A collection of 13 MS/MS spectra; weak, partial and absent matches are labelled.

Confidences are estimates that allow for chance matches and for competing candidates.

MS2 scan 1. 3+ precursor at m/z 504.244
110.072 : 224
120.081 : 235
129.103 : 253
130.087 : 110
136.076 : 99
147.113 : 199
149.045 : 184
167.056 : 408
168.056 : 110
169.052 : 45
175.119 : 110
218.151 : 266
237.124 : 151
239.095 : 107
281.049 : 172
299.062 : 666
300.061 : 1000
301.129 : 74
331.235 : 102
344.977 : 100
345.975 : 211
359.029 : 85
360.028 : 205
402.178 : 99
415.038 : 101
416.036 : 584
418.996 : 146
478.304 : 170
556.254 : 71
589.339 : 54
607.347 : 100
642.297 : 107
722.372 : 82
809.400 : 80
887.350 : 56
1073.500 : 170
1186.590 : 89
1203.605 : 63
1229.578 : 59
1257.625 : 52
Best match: TYHK(carb)ESDEFIAK (good, 90%)
Matched intensity: 33%
Peak assignments:
110.072 : 224 Imm-H
120.081 : 235 Imm-F
129.103 : 253 y1-H2O+
130.087 : 110 y1-NH3+
136.076 : 99 Imm-Y
147.113 : 199 y1+
149.045 : 184 n/a
167.056 : 408 n/a
168.056 : 110 n/a
169.052 : 45 n/a
175.119 : 110 n/a
218.151 : 266 y2+
237.124 : 151 a2+
239.095 : 107 n/a
281.049 : 172 n/a
299.062 : 666 n/a
300.061 : 1000 n/a
301.129 : 74 n/a
331.235 : 102 y3+
344.977 : 100 n/a
345.975 : 211 n/a
359.029 : 85 n/a
360.028 : 205 n/a
402.178 : 99 b3+
415.038 : 101 n/a
416.036 : 584 n/a
418.996 : 146 n/a
478.304 : 170 y4+
556.254 : 71 b4-NH3+
589.339 : 54 y5-H2O+
607.347 : 100 y5+
642.297 : 107 n/a
722.372 : 82 y6+
809.400 : 80 y7+
887.350 : 56 b7-NH3+
1073.500 : 170 n/a
1186.590 : 89 n/a
1203.605 : 63 n/a
1229.578 : 59 y10-NH3+
1257.625 : 52 n/a

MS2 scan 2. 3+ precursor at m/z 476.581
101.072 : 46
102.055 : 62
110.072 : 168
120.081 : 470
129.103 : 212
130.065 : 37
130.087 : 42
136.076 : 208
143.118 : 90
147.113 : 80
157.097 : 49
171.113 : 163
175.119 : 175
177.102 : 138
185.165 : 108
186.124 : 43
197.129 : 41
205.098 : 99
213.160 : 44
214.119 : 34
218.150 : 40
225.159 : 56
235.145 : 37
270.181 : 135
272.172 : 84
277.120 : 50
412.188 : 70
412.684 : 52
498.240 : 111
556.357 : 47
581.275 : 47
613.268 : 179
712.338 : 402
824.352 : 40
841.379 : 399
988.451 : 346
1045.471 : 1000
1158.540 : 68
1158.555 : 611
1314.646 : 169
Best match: LGVLGFEVDH(cam)ER (tentative, 50%); or LGVLGFEVDHE(cam)R (speculative, 20%)
Peak assignments (best match):
101.072 : 46 n/a
102.055 : 62 Imm-E
110.072 : 168 Imm-H
120.081 : 470 Imm-F
129.103 : 212 internal GV-CO
130.065 : 37 n/a
130.087 : 42 n/a
136.076 : 208 n/a
143.118 : 90 a2+
147.113 : 80 n/a
157.097 : 49 internal GV
171.113 : 163 b2+
175.119 : 175 y1+
177.102 : 138 internal GF-CO
185.165 : 108 internal VL-CO
186.124 : 43 n/a
197.129 : 41 n/a
205.098 : 99 internal GF
213.160 : 44 internal VL
214.119 : 34 n/a
218.150 : 40 n/a
225.159 : 56 n/a
235.145 : 37 n/a
270.181 : 135 b3+
272.172 : 84 n/a
277.120 : 50 internal FE
412.188 : 70 y6-H2O++
412.684 : 52 y6-NH3++
498.240 : 111 y3+
556.357 : 47 n/a
581.275 : 47 n/a
613.268 : 179 y4+
712.338 : 402 y5+
824.352 : 40 y6-NH3+
841.379 : 399 y6+
988.451 : 346 y7+
1045.471 : 1000 y8+
1158.540 : 68 n/a
1158.555 : 611 y9+
1314.646 : 169 y11+

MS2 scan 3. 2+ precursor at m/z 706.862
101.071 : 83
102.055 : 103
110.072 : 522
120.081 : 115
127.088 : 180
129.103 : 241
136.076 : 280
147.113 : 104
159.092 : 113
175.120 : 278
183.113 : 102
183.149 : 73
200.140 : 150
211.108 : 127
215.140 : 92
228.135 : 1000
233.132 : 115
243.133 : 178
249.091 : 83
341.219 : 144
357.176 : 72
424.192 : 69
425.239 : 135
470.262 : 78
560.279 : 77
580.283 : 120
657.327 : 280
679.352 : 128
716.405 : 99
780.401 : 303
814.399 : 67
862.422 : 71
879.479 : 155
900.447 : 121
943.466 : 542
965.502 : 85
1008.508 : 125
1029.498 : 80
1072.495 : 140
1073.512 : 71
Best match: LNLEYTVM(ox)SK(carb)R (good, 90%)
Matched intensity: 57%
Peak assignments:
101.071 : 83 n/a
102.055 : 103 Imm-E
110.072 : 522 n/a
120.081 : 115 n/a
127.088 : 180 n/a
129.103 : 241 n/a
136.076 : 280 Imm-Y
147.113 : 104 n/a
159.092 : 113 n/a
175.120 : 278 y1+
183.113 : 102 n/a
183.149 : 73 n/a
200.140 : 150 a2+
211.108 : 127 b2-NH3+
215.140 : 92 internal LE-CO
228.135 : 1000 b2+
233.132 : 115 n/a
243.133 : 178 internal LE
249.091 : 83 n/a
341.219 : 144 b3+
357.176 : 72 internal NLE
424.192 : 69 n/a
425.239 : 135 n/a
470.262 : 78 b4+
560.279 : 77 n/a
580.283 : 120 y4+
657.327 : 280 n/a
679.352 : 128 y5+
716.405 : 99 y6-CH4SO+
780.401 : 303 y6+
814.399 : 67 n/a
862.422 : 71 n/a
879.479 : 155 n/a
900.447 : 121 n/a
943.466 : 542 y7+
965.502 : 85 n/a
1008.508 : 125 y8-CH4SO+
1029.498 : 80 n/a
1072.495 : 140 y8+
1073.512 : 71 n/a

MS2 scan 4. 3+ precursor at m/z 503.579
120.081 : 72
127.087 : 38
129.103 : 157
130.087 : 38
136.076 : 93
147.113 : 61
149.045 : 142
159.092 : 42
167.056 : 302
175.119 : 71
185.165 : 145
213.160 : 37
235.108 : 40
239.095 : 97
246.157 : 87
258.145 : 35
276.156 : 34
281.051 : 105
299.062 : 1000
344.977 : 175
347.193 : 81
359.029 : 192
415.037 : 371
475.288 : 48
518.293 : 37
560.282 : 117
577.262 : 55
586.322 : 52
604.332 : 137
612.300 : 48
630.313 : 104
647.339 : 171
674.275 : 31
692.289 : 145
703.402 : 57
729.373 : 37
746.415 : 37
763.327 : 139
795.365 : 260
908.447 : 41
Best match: AKDFDDAVEK(carb)AEK (good, 85%)
Matched intensity: 24%
Peak assignments:
120.081 : 72 Imm-F
127.087 : 38 n/a
129.103 : 157 y1-H2O+
130.087 : 38 y1-NH3+
136.076 : 93 n/a
147.113 : 61 y1+
149.045 : 142 n/a
159.092 : 42 n/a
167.056 : 302 n/a
175.119 : 71 n/a
185.165 : 145 n/a
213.160 : 37 n/a
235.108 : 40 n/a
239.095 : 97 n/a
246.157 : 87 n/a
258.145 : 35 y2-H2O+
276.156 : 34 y2+
281.051 : 105 n/a
299.062 : 1000 n/a
344.977 : 175 n/a
347.193 : 81 y3+
359.029 : 192 n/a
415.037 : 371 n/a
475.288 : 48 n/a
518.293 : 37 y4+
560.282 : 117 n/a
577.262 : 55 b5+
586.322 : 52 n/a
604.332 : 137 n/a
612.300 : 48 n/a
630.313 : 104 y5-NH3+
647.339 : 171 y5+
674.275 : 31 b6-H2O+
692.289 : 145 b6+
703.402 : 57 n/a
729.373 : 37 y6-NH3+
746.415 : 37 n/a
763.327 : 139 b7+
795.365 : 260 n/a
908.447 : 41 n/a

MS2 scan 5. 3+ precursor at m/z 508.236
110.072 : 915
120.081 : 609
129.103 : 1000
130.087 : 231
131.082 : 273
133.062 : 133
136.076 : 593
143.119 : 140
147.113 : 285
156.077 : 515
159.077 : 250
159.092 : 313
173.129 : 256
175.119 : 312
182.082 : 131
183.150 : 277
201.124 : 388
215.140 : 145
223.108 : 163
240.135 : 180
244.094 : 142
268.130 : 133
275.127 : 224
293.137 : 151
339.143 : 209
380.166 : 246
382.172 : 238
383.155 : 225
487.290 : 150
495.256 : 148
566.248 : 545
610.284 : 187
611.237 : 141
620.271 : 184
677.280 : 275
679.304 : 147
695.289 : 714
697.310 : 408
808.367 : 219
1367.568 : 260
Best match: QGVDLN(deam)SIEWSHH (good, 90%)
Matched intensity: 52%
Peak assignments:
110.072 : 915 Imm-H
120.081 : 609 n/a
129.103 : 1000 n/a
130.087 : 231 n/a
131.082 : 273 n/a
133.062 : 133 n/a
136.076 : 593 n/a
143.119 : 140 n/a
147.113 : 285 n/a
156.077 : 515 y1+
159.077 : 250 n/a
159.092 : 313 Imm-W
173.129 : 256 internal SI-CO
175.119 : 312 n/a
182.082 : 131 n/a
183.150 : 277 n/a
201.124 : 388 internal SI
215.140 : 145 n/a
223.108 : 163 n/a
240.135 : 180 n/a
244.094 : 142 n/a
268.130 : 133 b3-NH3+
275.127 : 224 y2-H2O+
293.137 : 151 y2+
339.143 : 209 y5-H2O++
380.166 : 246 y3+
382.172 : 238 b4-H2O+
383.155 : 225 b4-NH3+
487.290 : 150 n/a
495.256 : 148 b5-H2O+
566.248 : 545 y4+
610.284 : 187 b6-H2O+
611.237 : 141 n/a
620.271 : 184 n/a
677.280 : 275 y5-H2O+
679.304 : 147 n/a
695.289 : 714 y5+
697.310 : 408 b7-H2O+
808.367 : 219 y6+
1367.568 : 260 n/a

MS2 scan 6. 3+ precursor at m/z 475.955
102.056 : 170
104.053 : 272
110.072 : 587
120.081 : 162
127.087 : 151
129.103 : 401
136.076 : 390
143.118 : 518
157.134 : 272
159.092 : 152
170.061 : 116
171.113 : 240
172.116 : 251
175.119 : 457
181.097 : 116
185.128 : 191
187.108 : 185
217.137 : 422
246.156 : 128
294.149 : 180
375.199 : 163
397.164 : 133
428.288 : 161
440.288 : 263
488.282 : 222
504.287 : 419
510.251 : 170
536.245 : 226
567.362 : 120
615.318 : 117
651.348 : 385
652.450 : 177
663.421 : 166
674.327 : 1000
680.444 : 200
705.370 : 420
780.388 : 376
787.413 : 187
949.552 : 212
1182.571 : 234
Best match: K(carb)AKPVLLEPIM(ox)K (speculative, 30%); or KAK(carb)PVLLEPIM(ox)K (speculative, 5%)
Peak assignments (best match):
102.056 : 170 Imm-E
104.053 : 272 Imm-M
110.072 : 587 n/a
120.081 : 162 n/a
127.087 : 151 n/a
129.103 : 401 y1-H2O+
136.076 : 390 n/a
143.118 : 518 n/a
157.134 : 272 n/a
159.092 : 152 n/a
170.061 : 116 n/a
171.113 : 240 n/a
172.116 : 251 n/a
175.119 : 457 n/a
181.097 : 116 n/a
185.128 : 191 n/a
187.108 : 185 n/a
217.137 : 422 n/a
246.156 : 128 n/a
294.149 : 180 y2+
375.199 : 163 n/a
397.164 : 133 n/a
428.288 : 161 n/a
440.288 : 263 y4-CH4SO+
488.282 : 222 n/a
504.287 : 419 y4+
510.251 : 170 n/a
536.245 : 226 n/a
567.362 : 120 b5+
615.318 : 117 y5-H2O+
651.348 : 385 n/a
652.450 : 177 a6+
663.421 : 166 b6-NH3+
674.327 : 1000 n/a
680.444 : 200 b6+
705.370 : 420 n/a
780.388 : 376 n/a
787.413 : 187 n/a
949.552 : 212 n/a
1182.571 : 234 n/a

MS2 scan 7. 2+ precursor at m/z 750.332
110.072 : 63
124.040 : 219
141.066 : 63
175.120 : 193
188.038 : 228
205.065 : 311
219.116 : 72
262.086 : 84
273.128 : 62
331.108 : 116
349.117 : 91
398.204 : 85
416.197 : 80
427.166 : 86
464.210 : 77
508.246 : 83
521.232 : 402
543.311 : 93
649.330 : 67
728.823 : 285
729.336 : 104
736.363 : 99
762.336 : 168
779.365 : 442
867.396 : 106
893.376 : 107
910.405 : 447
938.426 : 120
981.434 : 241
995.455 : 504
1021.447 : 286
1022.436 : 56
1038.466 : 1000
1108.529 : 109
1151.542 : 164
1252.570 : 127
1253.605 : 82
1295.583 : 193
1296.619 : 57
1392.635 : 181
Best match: GM(ox)GSLGAMSK(carb)GSSDR (good, 85%)
Matched intensity: 61%
Peak assignments:
110.072 : 63 n/a
124.040 : 219 n/a
141.066 : 63 b2-CH4SO+
175.120 : 193 y1+
188.038 : 228 n/a
205.065 : 311 b2+
219.116 : 72 n/a
262.086 : 84 b3+
273.128 : 62 n/a
331.108 : 116 b4-H2O+
349.117 : 91 b4+
398.204 : 85 b5-CH4SO+
416.197 : 80 n/a
427.166 : 86 n/a
464.210 : 77 y4+
508.246 : 83 n/a
521.232 : 402 y5+
543.311 : 93 n/a
649.330 : 67 n/a
728.823 : 285 n/a
729.336 : 104 n/a
736.363 : 99 n/a
762.336 : 168 y7-NH3+
779.365 : 442 y7+
867.396 : 106 n/a
893.376 : 107 y8-NH3+
910.405 : 447 y8+
938.426 : 120 n/a
981.434 : 241 y9+
995.455 : 504 n/a
1021.447 : 286 y10-NH3+
1022.436 : 56 n/a
1038.466 : 1000 y10+
1108.529 : 109 n/a
1151.542 : 164 y11+
1252.570 : 127 n/a
1253.605 : 82 n/a
1295.583 : 193 y13+
1296.619 : 57 n/a
1392.635 : 181 n/a

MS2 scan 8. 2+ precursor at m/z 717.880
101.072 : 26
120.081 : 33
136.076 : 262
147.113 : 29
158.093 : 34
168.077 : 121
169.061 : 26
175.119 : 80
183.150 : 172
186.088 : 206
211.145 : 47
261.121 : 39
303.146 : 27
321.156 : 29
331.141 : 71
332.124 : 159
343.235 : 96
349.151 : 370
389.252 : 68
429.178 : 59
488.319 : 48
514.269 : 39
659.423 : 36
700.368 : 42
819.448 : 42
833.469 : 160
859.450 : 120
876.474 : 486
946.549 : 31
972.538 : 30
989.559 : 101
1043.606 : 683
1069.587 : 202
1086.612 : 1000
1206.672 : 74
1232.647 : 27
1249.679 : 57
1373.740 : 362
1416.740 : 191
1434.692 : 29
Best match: QGYPIGC(cam)K(carb)VTLR (good, 90%)
Matched intensity: 68%
Peak assignments:
101.072 : 26 a1+
120.081 : 33 n/a
136.076 : 262 Imm-Y
147.113 : 29 n/a
158.093 : 34 a2+
168.077 : 121 b2-H2O+
169.061 : 26 b2-NH3+
175.119 : 80 y1+
183.150 : 172 internal PI-CO
186.088 : 206 b2+
211.145 : 47 internal PI
261.121 : 39 n/a
303.146 : 27 n/a
321.156 : 29 a3+
331.141 : 71 b3-H2O+
332.124 : 159 b3-NH3+
343.235 : 96 n/a
349.151 : 370 b3+
389.252 : 68 y3+
429.178 : 59 b4-NH3+
488.319 : 48 y4+
514.269 : 39 n/a
659.423 : 36 y5+
700.368 : 42 n/a
819.448 : 42 y6+
833.469 : 160 n/a
859.450 : 120 y7-NH3+
876.474 : 486 y7+
946.549 : 31 n/a
972.538 : 30 y8-NH3+
989.559 : 101 y8+
1043.606 : 683 n/a
1069.587 : 202 y9-NH3+
1086.612 : 1000 y9+
1206.672 : 74 n/a
1232.647 : 27 y10-NH3+
1249.679 : 57 y10+
1373.740 : 362 n/a
1416.740 : 191 n/a
1434.692 : 29 n/a

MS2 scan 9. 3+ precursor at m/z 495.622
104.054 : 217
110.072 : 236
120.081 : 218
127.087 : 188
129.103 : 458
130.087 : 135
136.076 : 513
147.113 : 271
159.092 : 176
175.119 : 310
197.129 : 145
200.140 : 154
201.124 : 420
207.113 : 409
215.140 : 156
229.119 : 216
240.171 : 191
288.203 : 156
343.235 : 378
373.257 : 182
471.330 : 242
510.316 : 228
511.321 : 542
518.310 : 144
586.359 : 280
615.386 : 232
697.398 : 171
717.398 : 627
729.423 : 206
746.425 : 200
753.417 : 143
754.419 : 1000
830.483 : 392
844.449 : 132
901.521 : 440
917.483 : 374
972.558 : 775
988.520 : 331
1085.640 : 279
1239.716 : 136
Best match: VEK(carb)IAALMDKPVK (good, 90%)
Matched intensity: 45%
Peak assignments:
104.054 : 217 Imm-M
110.072 : 236 n/a
120.081 : 218 n/a
127.087 : 188 n/a
129.103 : 458 y1-H2O+
130.087 : 135 y1-NH3+
136.076 : 513 n/a
147.113 : 271 y1+
159.092 : 176 n/a
175.119 : 310 n/a
197.129 : 145 internal PV
200.140 : 154 n/a
201.124 : 420 a2+
207.113 : 409 n/a
215.140 : 156 n/a
229.119 : 216 b2+
240.171 : 191 n/a
288.203 : 156 n/a
343.235 : 378 y3+
373.257 : 182 n/a
471.330 : 242 y4+
510.316 : 228 n/a
511.321 : 542 n/a
518.310 : 144 n/a
586.359 : 280 y5+
615.386 : 232 n/a
697.398 : 171 n/a
717.398 : 627 y6+
729.423 : 206 n/a
746.425 : 200 n/a
753.417 : 143 n/a
754.419 : 1000 n/a
830.483 : 392 y7+
844.449 : 132 n/a
901.521 : 440 y8+
917.483 : 374 n/a
972.558 : 775 y9+
988.520 : 331 n/a
1085.640 : 279 y10+
1239.716 : 136 y11-NH3+

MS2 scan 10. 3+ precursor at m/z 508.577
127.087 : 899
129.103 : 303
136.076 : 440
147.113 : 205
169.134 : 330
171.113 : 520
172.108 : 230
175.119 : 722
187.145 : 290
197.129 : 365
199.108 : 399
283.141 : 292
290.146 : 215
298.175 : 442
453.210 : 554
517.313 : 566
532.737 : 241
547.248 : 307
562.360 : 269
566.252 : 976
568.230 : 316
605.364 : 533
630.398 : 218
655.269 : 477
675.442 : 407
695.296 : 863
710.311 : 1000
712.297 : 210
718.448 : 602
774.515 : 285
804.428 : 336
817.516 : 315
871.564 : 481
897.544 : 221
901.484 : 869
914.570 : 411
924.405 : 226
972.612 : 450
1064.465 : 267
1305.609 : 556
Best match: (cam)-IGALGMDVYENER (speculative, 25%); or IGALGM(cam)DVYENER (speculative, 5%)
Peak assignments (best match):
127.087 : 899 n/a
129.103 : 303 n/a
136.076 : 440 Imm-Y
147.113 : 205 n/a
169.134 : 330 n/a
171.113 : 520 b1+
172.108 : 230 n/a
175.119 : 722 y1+
187.145 : 290 n/a
197.129 : 365 n/a
199.108 : 399 n/a
283.141 : 292 n/a
290.146 : 215 n/a
298.175 : 442 n/a
453.210 : 554 n/a
517.313 : 566 n/a
532.737 : 241 n/a
547.248 : 307 y4+
562.360 : 269 n/a
566.252 : 976 n/a
568.230 : 316 n/a
605.364 : 533 n/a
630.398 : 218 n/a
655.269 : 477 n/a
675.442 : 407 n/a
695.296 : 863 n/a
710.311 : 1000 y5+
712.297 : 210 n/a
718.448 : 602 n/a
774.515 : 285 n/a
804.428 : 336 n/a
817.516 : 315 n/a
871.564 : 481 n/a
897.544 : 221 n/a
901.484 : 869 n/a
914.570 : 411 n/a
924.405 : 226 y7+
972.612 : 450 n/a
1064.465 : 267 n/a
1305.609 : 556 n/a

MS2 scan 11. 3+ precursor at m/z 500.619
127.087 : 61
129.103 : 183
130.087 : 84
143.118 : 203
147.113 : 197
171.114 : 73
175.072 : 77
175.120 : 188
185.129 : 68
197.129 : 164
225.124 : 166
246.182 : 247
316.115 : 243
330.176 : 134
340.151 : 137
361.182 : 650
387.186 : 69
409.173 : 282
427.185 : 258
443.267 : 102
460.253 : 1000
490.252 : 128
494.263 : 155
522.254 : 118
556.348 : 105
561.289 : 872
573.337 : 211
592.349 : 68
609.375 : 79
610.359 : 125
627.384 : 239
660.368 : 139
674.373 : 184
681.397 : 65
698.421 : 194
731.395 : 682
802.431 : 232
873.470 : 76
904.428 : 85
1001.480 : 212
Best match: SK(carb)AILAAAGIAEDVK (fair, 75%); or (carb)-SKAILAAAGIAEDVK (speculative, 15%)
Peak assignments (best match):
127.087 : 61 n/a
129.103 : 183 y1-H2O+
130.087 : 84 y1-NH3+
143.118 : 203 internal GI-CO
147.113 : 197 y1+
171.114 : 73 internal GI
175.072 : 77 n/a
175.120 : 188 n/a
185.129 : 68 internal AI
197.129 : 164 n/a
225.124 : 166 n/a
246.182 : 247 y2+
316.115 : 243 internal AED
330.176 : 134 b3+
340.151 : 137 n/a
361.182 : 650 n/a
387.186 : 69 n/a
409.173 : 282 n/a
427.185 : 258 n/a
443.267 : 102 n/a
460.253 : 1000 n/a
490.252 : 128 y4+
494.263 : 155 n/a
522.254 : 118 n/a
556.348 : 105 b5+
561.289 : 872 y5+
573.337 : 211 n/a
592.349 : 68 n/a
609.375 : 79 b6-H2O+
610.359 : 125 b6-NH3+
627.384 : 239 b6+
660.368 : 139 n/a
674.373 : 184 y6+
681.397 : 65 b7-NH3+
698.421 : 194 b7+
731.395 : 682 y7+
802.431 : 232 y8+
873.470 : 76 y9+
904.428 : 85 n/a
1001.480 : 212 n/a

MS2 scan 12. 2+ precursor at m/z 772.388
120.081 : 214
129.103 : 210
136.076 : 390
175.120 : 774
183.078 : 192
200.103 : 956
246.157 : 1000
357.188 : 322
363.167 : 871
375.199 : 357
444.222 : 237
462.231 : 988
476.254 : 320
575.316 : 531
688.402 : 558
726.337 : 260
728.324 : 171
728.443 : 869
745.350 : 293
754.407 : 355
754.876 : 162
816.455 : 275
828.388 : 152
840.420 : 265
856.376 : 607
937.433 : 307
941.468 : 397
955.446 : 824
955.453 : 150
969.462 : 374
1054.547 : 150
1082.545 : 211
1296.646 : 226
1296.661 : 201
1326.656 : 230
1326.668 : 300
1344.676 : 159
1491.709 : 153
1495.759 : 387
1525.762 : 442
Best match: AQYLIDQLLSEAR plus an aluminium ion in place of three protons (+23.958 Da), site not determined (good, 90%)
Peak assignments:
120.081 : 214 n/a
129.103 : 210 n/a
136.076 : 390 Imm-Y
175.120 : 774 y1+
183.078 : 192 b2-NH3+
200.103 : 956 b2+
246.157 : 1000 y2+
357.188 : 322 y3-H2O+
363.167 : 871 b3+
375.199 : 357 y3+
444.222 : 237 y4-H2O+
462.231 : 988 y4+
476.254 : 320 b4+
575.316 : 531 y5+
688.402 : 558 y6+
726.337 : 260 n/a
728.324 : 171 b6+
728.443 : 869 n/a
745.350 : 293 n/a
754.407 : 355 n/a
754.876 : 162 n/a
816.455 : 275 y7+
828.388 : 152 a7+
840.420 : 265 n/a
856.376 : 607 b7+
937.433 : 307 y8-H2O+
941.468 : 397 a8+
955.446 : 824 y8+
955.453 : 150 n/a
969.462 : 374 b8+
1054.547 : 150 a9+
1082.545 : 211 b9+
1296.646 : 226 n/a
1296.661 : 201 n/a
1326.656 : 230 n/a
1326.668 : 300 y11-H2O+
1344.676 : 159 y11+
1491.709 : 153 n/a
1495.759 : 387 n/a
1525.762 : 442 n/a

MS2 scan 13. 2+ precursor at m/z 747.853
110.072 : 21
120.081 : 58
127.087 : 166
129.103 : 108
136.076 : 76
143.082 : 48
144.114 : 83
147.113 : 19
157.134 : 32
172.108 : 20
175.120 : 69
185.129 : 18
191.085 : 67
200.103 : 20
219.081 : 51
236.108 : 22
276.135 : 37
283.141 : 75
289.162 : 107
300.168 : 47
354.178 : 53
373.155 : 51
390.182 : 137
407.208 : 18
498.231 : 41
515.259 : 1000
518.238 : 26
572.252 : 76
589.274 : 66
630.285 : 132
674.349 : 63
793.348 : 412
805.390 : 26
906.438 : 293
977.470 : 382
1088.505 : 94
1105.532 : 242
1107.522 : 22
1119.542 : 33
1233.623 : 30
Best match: SMK(carb)QAIYDPENR (good, 85%)
Matched intensity: 80%
Peak assignments:
110.072 : 21 n/a
120.081 : 58 n/a
127.087 : 166 n/a
129.103 : 108 n/a
136.076 : 76 Imm-Y
143.082 : 48 n/a
144.114 : 83 n/a
147.113 : 19 n/a
157.134 : 32 internal AI-CO
172.108 : 20 internal QA-CO
175.120 : 69 y1+
185.129 : 18 internal AI
191.085 : 67 a2+
200.103 : 20 internal QA
219.081 : 51 b2+
236.108 : 22 n/a
276.135 : 37 n/a
283.141 : 75 n/a
289.162 : 107 y2+
300.168 : 47 internal K(carb)Q
354.178 : 53 n/a
373.155 : 51 b3-NH3+
390.182 : 137 b3+
407.208 : 18 n/a
498.231 : 41 y4-NH3+
515.259 : 1000 y4+
518.238 : 26 b4+
572.252 : 76 b5-NH3+
589.274 : 66 b5+
630.285 : 132 y5+
674.349 : 63 n/a
793.348 : 412 y6+
805.390 : 26 n/a
906.438 : 293 y7+
977.470 : 382 y8+
1088.505 : 94 y9-NH3+
1105.532 : 242 y9+
1107.522 : 22 n/a
1119.542 : 33 n/a
1233.623 : 30 n/a

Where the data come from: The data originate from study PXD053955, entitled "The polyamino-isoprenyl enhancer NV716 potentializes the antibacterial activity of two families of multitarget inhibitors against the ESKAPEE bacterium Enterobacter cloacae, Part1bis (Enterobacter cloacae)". The analysed material came from Enterobacter cloacae. Protease used: trypsin. MS/MS acquired on Q Exactive Plus. These are deconvoluted peaks, so an ion of higher charge, the precursor included, can appear at its 1+ m/z.